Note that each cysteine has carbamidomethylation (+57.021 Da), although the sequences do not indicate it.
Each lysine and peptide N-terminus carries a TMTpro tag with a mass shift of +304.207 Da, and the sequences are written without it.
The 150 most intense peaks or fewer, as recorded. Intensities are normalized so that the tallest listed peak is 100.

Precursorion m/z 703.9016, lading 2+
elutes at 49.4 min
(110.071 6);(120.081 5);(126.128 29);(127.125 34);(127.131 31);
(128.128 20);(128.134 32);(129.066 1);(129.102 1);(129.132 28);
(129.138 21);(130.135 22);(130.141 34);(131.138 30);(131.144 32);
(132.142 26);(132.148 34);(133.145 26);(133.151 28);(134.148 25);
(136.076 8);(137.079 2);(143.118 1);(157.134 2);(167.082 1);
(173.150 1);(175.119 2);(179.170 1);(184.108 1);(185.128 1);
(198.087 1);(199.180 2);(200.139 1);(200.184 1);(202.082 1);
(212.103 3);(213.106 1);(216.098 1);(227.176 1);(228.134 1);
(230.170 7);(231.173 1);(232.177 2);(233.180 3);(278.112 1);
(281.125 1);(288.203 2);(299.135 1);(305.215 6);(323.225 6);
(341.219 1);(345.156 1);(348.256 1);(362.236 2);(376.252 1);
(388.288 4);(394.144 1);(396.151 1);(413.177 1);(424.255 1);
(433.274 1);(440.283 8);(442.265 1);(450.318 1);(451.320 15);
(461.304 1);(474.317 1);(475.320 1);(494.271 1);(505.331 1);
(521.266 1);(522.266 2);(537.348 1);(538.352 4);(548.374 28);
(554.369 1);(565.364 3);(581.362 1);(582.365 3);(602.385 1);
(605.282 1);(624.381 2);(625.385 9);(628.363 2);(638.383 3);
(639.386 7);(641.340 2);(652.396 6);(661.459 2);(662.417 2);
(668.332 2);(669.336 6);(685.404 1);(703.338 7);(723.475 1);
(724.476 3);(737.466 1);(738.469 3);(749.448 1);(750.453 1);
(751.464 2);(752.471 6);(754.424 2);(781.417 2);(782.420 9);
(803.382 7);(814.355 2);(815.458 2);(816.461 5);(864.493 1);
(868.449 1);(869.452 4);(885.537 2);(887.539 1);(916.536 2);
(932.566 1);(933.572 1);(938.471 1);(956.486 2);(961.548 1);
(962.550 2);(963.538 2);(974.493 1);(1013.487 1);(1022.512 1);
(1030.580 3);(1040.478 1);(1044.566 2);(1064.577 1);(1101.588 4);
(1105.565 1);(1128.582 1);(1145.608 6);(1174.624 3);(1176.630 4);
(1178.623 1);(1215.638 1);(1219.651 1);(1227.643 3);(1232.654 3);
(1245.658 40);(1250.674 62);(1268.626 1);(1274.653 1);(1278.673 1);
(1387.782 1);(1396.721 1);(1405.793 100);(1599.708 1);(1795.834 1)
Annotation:
reporter ion: 130.141
reporter ion: 132.148
reporter ion: 127.125
reporter ion: 128.134
reporter ion: 131.144
reporter ion: 127.131
reporter ion: 131.138
reporter ion: 126.128
reporter ion: 129.132
reporter ion: 133.151
reporter ion: 132.142
reporter ion: 133.145
reporter ion: 134.148
reporter ion: 130.135
reporter ion: 129.138
reporter ion: 128.128
y(1): 451.320
y(3): 625.385
b(4): 782.420
intact tag: 305.215
b(3): 669.336
F immonium: 120.081
b(5): 869.452
y(2): 538.352
y(4): 738.469
a(4): 754.424
a(3): 641.340
b(2): 522.266
y(5): 885.537
b(1): 362.236
b(6): 956.486
a(2): 494.271
b(6)-H2O: 938.471
Suggested sequence: GCFISSK, probability 90%
PTMs: only the fixed ones | Molecular formula: C50[13C]14H105N11[15N]4O17S | Precursor mass error: +0.1 ppm | Intensity explained: 54% | Bonds covered: 6 of 6 | Measured neutral mass: 1405.789 Da | Order not shown by the fragments: none

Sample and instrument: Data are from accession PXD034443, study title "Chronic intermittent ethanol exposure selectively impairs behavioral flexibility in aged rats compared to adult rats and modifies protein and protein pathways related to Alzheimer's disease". Biological source: Rattus norvegicus. Proteolytic enzyme: trypsin. The peptides were measured on Q Exactive HF.